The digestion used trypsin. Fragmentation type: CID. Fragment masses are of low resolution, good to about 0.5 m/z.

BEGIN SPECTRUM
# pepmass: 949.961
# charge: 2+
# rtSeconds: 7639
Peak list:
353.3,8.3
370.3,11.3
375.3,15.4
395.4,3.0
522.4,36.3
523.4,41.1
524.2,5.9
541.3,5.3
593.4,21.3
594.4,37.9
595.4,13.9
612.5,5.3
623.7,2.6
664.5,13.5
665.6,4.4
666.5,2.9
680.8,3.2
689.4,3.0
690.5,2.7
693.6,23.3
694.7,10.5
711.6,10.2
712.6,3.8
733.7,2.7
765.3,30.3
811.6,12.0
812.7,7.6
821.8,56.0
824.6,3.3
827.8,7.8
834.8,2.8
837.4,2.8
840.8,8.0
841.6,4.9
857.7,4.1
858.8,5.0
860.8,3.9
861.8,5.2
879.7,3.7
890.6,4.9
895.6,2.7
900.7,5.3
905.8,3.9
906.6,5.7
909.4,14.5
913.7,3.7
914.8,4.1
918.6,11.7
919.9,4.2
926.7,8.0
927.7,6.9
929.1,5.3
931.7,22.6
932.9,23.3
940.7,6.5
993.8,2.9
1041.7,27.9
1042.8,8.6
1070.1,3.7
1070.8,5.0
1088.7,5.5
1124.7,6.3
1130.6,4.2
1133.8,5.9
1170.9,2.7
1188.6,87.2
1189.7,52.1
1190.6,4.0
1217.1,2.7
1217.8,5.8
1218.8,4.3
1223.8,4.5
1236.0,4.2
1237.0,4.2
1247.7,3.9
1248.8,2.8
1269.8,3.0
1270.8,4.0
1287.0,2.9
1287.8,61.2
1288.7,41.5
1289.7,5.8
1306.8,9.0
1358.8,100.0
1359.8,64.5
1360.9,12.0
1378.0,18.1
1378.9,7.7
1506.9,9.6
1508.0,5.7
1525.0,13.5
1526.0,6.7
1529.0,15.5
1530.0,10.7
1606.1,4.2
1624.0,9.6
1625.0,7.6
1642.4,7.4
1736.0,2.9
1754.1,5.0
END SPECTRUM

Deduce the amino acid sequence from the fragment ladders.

The precursor has m/z 949.961 and charge 2+, which gives a neutral mass of 1897.907 Da.

Reading from the C-terminal end, the y series starts at water plus a proton (19.018):
y? 375.3: +356.3 = a gap of unknown composition
y? 522.4: +147.1 = F
y? 593.4: +71.0 = A
y? 664.5: +71.1 = A
y? 811.6: +147.1 = F
y? 926.7: +115.1 = D
y? 1041.7: +115.0 = D
y? 1188.6: +146.9 = possibly F, or M(+15.99)
y? 1287.8: +99.2 = V
y? 1358.8: +71.0 = A
y? 1529.0: +170.2 = tentatively A + V, or G + L/I, order unknown
Final y -> MH+: 369.9 = a gap of unknown composition

b fragments, read from the N-terminus, starting with one proton (1.007):
b? 541.3: +540.3 = a gap of unknown composition
b? 612.5: +71.2 = A
b? 711.6: +99.1 = V
b? 1088.7: +377.1 = a gap of unknown composition
b? 1306.8: +218.1 = tentatively A + F, or A + M(+15.99), or M + S, order unknown
b? 1378.0: +71.2 = A
b? 1525.0: +147.0 = F
b? 1624.0: +99.0 = V
Subtracting water and the last b ion from MH+: 256.9 = tentatively A + W, or C(+57.02) + P, or E + K/Q, or R + T, order unknown

Together the steps give [369.9 Da][170.2 Da]AV[146.9 Da]DDFAAFV[256.9 Da], with each open stretch written as its mass.

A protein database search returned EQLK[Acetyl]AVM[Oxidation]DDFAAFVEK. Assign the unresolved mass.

EQL accounts for the 369.9 gap (calc. 370.185).
K[Acetyl] accounts for the 170.2 gap (calc. 170.106).
M[Oxidation] accounts for the 146.9 gap (calc. 147.035).
EK accounts for the 256.9 gap (calc. 257.138).
Its calculated mass is 1897.913 Da, and the precursor gives 1897.907.

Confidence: very likely
Assigned peaks:
  1358.8 y12
  1188.6 y10
  1359.8 y12 iso1
  1287.8 y11
  821.8 y14 2+
  1189.7 y10 iso1
  1288.7 y11 iso1
  523.4 b4-H2O
  594.4 b5-H2O
  522.4 y4
  765.3 y13 2+
  1041.7 y9
  693.6 b6-H2O
  593.4 y5
  1378.0 b12
  1529.0 y13
  375.3 y3
  664.5 y6
  1525.0 b13
  811.6 y7
  1530.0 y13 iso1
  711.6 b6
  1506.9 b13-H2O
  1624.0 b14
  1306.8 b11
  1042.8 y9 iso1
  353.3 b3-H2O
  926.7 y8
  1378.9 b12 iso1
  812.7 y7 iso1
  1526.0 b13 iso1
  524.2 b4-H2O iso1
  1217.8 b10-H2O
  1508.0 b13-H2O iso1
  1088.7 b9
  541.3 b4
  612.5 b5
  1070.8 b9-H2O
  665.6 y6 iso1
  1270.8 y11-NH3
  712.6 b6 iso1
  1269.8 y11-H2O
  1736.0 b15-NH3